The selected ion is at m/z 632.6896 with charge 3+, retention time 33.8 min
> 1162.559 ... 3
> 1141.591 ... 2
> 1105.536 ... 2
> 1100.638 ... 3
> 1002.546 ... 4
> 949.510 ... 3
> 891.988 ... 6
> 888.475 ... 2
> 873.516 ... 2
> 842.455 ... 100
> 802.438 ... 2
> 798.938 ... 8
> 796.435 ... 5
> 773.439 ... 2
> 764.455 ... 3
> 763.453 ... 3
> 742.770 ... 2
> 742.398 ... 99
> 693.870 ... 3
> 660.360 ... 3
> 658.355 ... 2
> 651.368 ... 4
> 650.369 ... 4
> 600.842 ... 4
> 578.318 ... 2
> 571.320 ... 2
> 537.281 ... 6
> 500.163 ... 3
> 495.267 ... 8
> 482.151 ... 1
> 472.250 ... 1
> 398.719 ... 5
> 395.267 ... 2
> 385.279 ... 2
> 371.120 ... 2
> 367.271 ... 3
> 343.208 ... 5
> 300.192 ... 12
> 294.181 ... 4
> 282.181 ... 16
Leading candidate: unknown
Precursor neutral mass: 1895.047 Da

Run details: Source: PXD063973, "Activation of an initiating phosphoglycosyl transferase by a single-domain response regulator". Taxon: Myxococcus xanthus DK 1622. Digestion enzyme: trypsin. Instrument and fragmentation method: Orbitrap Exploris 480, HCD.